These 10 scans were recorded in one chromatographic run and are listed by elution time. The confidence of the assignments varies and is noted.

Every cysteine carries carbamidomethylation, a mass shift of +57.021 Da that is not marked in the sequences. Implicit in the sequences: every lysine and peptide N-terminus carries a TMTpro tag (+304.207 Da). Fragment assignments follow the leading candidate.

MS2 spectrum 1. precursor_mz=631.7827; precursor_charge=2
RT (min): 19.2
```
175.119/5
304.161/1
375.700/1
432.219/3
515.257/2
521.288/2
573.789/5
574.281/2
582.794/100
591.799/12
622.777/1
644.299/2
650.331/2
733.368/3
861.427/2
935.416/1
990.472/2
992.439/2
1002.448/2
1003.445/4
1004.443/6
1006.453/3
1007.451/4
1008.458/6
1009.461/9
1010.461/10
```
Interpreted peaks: 175.119 is y1 +R, 304.161 is y2 +E, 432.219 is y3 +Q, 521.288 is b2 +SE, 650.331 is b3 +E, 515.257 is y4-H3PO4, 644.299 is y5-H3PO4, 733.368 is b4-H3PO4, 861.427 is b5-H3PO4, 990.472 is b6-H3PO4, 582.794 is precursor-H3PO4++, 622.777 is precursor-H2O++
Peptide: SEET[Phospho]QER (99%)
Mass error: -0.3 ppm
Bond coverage: 5 of 6

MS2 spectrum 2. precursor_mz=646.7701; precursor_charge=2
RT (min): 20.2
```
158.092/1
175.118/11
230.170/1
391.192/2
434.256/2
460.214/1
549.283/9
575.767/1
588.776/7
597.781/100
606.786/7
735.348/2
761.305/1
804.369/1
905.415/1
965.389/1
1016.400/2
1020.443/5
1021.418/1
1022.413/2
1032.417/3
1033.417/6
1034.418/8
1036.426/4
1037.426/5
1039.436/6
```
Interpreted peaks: 175.118 is y1 +R, 391.192 is y3 +TD, 434.256 is b1 +E, 549.283 is b2 +D, 735.348 is b4 +GE, 158.092 is y1-NH3, 460.214 is y4-H3PO4, 761.305 is y7-H3PO4, 804.369 is b5-H3PO4, 905.415 is b6-H3PO4, 1020.443 is b7-H3PO4, 597.781 is precursor-H3PO4++
Peptide: EDGES[Phospho]TDR (98%)
Mass error: +0.2 ppm
Bond coverage: 5 of 7

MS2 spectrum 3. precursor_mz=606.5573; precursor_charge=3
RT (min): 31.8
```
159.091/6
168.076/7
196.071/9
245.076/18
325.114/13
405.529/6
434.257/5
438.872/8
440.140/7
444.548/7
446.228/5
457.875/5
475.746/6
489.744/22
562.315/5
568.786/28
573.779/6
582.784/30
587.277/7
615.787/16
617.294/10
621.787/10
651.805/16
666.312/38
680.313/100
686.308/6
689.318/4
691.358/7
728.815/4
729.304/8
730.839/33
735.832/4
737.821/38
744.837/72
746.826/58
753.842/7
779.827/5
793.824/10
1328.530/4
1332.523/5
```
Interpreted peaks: 434.257 is b1 +E, 446.228 is b5++, 489.744 is b6++ +S, 582.784 is b7++ +W, 245.076 is y2-H2O, 573.779 is b7-H2O++, 617.294 is b8-H3PO4++, 729.304 is b10-H3PO4++, 793.824 is b11-H3PO4++, 159.091 is W immonium
Peptide: EGDRESWS[Phospho]S[Phospho]GED (95%)
Mass error: -0.8 ppm
Bond coverage: 4 of 11

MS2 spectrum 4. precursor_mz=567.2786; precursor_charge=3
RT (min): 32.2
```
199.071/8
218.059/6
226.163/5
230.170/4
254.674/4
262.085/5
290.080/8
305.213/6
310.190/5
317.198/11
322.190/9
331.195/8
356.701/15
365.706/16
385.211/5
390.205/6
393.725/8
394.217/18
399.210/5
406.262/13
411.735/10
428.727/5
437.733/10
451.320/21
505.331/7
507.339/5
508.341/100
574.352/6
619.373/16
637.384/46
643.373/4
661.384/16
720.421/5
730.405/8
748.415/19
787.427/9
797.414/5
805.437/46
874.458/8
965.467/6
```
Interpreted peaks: 451.320 is y1 +K, 226.163 is y1++, 508.341 is y2 +G, 254.674 is y2++, 637.384 is y3 +E, 797.414 is y4 +C, 399.210 is y4++, 406.262 is b1 +T, 505.331 is b2 +V, 619.373 is y3-H2O, 310.190 is y3-H2O++, 390.205 is y4-H2O++, 574.352 is b3-H3PO4, 661.384 is b4-H3PO4, 748.415 is b5-H3PO4, 805.437 is b6-H3PO4, 965.467 is b7-H3PO4, 218.059 is int. GC, 262.085 is int. CE-CO, 290.080 is int. CE, 305.213 is tag ion
Peptide: TVS[Phospho]SSGCEGK (75%); alternatively TVSS[Phospho]SGCEGK (20%)

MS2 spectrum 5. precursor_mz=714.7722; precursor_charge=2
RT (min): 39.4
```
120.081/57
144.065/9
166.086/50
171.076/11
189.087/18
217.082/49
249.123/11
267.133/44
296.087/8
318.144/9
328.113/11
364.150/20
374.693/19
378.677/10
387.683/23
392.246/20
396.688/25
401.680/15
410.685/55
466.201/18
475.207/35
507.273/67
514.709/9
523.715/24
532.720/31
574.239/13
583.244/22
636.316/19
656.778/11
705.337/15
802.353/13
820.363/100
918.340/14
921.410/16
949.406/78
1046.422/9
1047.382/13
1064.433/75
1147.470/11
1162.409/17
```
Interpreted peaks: 166.086 is y1 +F, 267.133 is y2 +T, 392.246 is b1 +S, 507.273 is b2 +D, 636.316 is b3 +E, 918.340 is b5 +S[Phospho]D, 1047.382 is b6 +E, 1162.409 is b7 +D, 249.123 is y2-H2O, 364.150 is y3-H2O, 705.337 is b4-H3PO4, 820.363 is b5-H3PO4, 949.406 is b6-H3PO4, 1064.433 is b7-H3PO4, 189.087 is int. DT-CO, 217.082 is int. DT, 120.081 is F immonium
Peptide: SDES[Phospho]DEDTF (99%)
Mass error: -0.3 ppm
Bond coverage: 7 of 8

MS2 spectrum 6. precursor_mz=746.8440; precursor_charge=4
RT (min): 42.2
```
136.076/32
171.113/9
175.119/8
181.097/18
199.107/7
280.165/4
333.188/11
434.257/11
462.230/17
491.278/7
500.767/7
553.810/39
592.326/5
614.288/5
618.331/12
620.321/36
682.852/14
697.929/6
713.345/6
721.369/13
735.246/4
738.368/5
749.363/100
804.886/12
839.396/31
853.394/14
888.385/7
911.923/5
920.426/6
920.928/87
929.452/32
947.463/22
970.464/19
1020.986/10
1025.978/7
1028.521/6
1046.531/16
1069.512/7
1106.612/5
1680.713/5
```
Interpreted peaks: 175.119 is y1 +R, 333.188 is y3 +SA, 462.230 is y4 +E, 1106.612 is y7 +PKD, 553.810 is y7++, 618.331 is y8++ +E, 682.852 is y9++ +E, 804.886 is y11++ +DE, 888.385 is y12++ +S[Phospho], 434.257 is b1 +E, 491.278 is b2 +G, 620.321 is b3 +E, 749.363 is b4 +E, 947.463 is b6 +PT, 1046.531 is b7 +V, 738.368 is y10-H2O++, 839.396 is y12-H3PO4++, 920.928 is y13-H3PO4++, 970.464 is y14-H3PO4++, 1020.986 is y15-H3PO4++, 1069.512 is y16-H3PO4++, 929.452 is b6-H2O, 1028.521 is b7-H2O, 592.326 is a3, 721.369 is a4, 171.113 is int. PT-CO, 181.097 is int. PT-H2O, 199.107 is int. PT, 136.076 is Y immonium
Peptide: EGEEPTVYS[Phospho]DEEEPKDESAR (99%)
Mass error: +0.0 ppm
Bond coverage: 14 of 19

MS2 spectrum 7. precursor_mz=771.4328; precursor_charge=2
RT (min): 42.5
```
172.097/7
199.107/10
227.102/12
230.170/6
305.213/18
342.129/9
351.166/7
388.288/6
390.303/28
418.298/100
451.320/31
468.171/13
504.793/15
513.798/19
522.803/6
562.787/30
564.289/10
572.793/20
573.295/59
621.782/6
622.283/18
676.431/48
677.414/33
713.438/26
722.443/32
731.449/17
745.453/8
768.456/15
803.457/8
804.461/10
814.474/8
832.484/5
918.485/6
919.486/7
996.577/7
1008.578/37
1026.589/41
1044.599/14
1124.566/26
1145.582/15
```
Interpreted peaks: 451.320 is y1 +K, 676.431 is y3 +PQ, 1124.566 is y7, 562.787 is y7++, 418.298 is b1 +L, 745.453 is y4-H3PO4, 832.484 is y5-H3PO4, 1026.589 is y7-H3PO4, 513.798 is y7-H3PO4++, 768.456 is b5-H3PO4, 390.303 is a1, 722.443 is precursor-H3PO4++, 305.213 is tag ion
Peptide: LPPSS[Phospho]PQK (90%); alternatively LPPS[Phospho]SPQK (5%)
Mass error: -0.1 ppm
Bond coverage: 3 of 7

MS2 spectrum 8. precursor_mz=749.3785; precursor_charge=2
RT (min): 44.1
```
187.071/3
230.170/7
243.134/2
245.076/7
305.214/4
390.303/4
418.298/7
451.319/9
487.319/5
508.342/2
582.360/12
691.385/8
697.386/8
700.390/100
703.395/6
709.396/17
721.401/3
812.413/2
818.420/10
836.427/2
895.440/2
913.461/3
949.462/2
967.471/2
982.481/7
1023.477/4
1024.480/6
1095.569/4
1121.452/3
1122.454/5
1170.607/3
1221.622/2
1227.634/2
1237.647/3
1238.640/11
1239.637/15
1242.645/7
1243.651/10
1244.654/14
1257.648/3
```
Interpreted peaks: 451.319 is y1 +K, 582.360 is y2 +M, 697.386 is y3 +D, 812.413 is y4 +D, 913.461 is y5 +T, 418.298 is b1 +I, 982.481 is y6-H3PO4, 487.319 is b2-H3PO4, 703.395 is b4-H3PO4, 818.420 is b5-H3PO4, 949.462 is b6-H3PO4, 390.303 is a1, 700.390 is precursor-H3PO4++, 305.214 is tag ion
Peptide: IS[Phospho]TDDMK (98%)
Mass error: -1.2 ppm
Bond coverage: 6 of 6

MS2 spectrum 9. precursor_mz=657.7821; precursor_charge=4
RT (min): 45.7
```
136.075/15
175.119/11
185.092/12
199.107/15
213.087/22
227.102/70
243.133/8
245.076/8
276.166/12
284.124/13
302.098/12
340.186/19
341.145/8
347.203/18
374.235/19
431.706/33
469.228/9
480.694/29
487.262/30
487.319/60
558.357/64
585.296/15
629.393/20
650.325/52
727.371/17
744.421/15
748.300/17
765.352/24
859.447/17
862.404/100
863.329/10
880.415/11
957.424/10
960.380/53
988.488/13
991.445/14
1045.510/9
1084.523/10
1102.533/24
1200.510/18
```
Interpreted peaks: 175.119 is y1 +R, 276.166 is y2 +T, 347.203 is y3 +A, 748.300 is y6 +YGT[Phospho], 863.329 is y7 +D, 960.380 is y8 +P, 480.694 is y8++, 585.296 is b2 +S[Phospho]L, 727.371 is b4 +AA, 957.424 is b6 +DD, 1200.510 is b9 +EGG, 487.262 is y5-H3PO4, 650.325 is y6-H3PO4, 765.352 is y7-H3PO4, 862.404 is y8-H3PO4, 431.706 is y8-H3PO4++, 991.445 is y9-H3PO4, 487.319 is b2-H3PO4, 558.357 is b3-H3PO4, 629.393 is b4-H3PO4, 744.421 is b5-H3PO4, 859.447 is b6-H3PO4, 988.488 is b7-H3PO4, 1045.510 is b8-H3PO4, 1102.533 is b9-H3PO4, 185.092 is int. PD-CO, 199.107 is int. PE-CO, 213.087 is int. PD, 227.102 is int. PE, 243.133 is int. EL, 245.076 is int. DE, 284.124 is int. GPE, 302.098 is int. ADD, 340.186 is int. PEL, 341.145 is int. EGGP, 469.228 is int. PELE, 136.075 is Y immonium
Peptide: S[Phospho]LAADDEGGPELEPDYGT[Phospho]ATR (98%)
Mass error: -0.3 ppm
Bond coverage: 10 of 20

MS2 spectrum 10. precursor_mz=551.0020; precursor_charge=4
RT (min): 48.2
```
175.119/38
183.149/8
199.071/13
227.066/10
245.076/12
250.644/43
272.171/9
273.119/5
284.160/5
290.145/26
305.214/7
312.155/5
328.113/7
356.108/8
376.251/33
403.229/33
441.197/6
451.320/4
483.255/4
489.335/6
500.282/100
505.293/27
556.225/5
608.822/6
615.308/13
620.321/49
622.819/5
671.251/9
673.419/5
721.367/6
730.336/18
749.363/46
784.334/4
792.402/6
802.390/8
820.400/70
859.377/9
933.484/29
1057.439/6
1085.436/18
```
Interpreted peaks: 175.119 is y1 +R, 290.145 is y2 +D, 403.229 is y3 +I, 500.282 is y4 +P, 250.644 is y4++, 615.308 is y5 +D, 730.336 is y6 +D, 859.377 is y7 +E, 376.251 is b1 +A, 505.293 is b2 +E, 620.321 is b3 +D, 749.363 is b4 +E, 820.400 is b5 +A, 933.484 is b6 +L, 273.119 is y2-NH3, 483.255 is y4-NH3, 1057.439 is y9-H3PO4, 802.390 is b5-H2O, 721.367 is a4, 792.402 is a5, 227.066 is int. ED-H2O, 245.076 is int. ED, 328.113 is int. DDP, 441.197 is int. DDPI, 305.214 is tag ion
Peptide: AEDEALLS[Phospho]EEDDPIDR (99%)
Mass error: +2.0 ppm
Bond coverage: 13 of 15

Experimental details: This one is from Homo sapiens. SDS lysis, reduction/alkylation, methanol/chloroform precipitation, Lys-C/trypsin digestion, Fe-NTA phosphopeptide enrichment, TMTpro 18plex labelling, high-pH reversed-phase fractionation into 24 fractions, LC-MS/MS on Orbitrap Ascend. Sample details: run type: fraction series; extract: Fe-NTA phosphopeptide enrichment; fraction: 5. Proteolysis: trypsin. Precursors were fragmented using HCD; instrument: Orbitrap Ascend.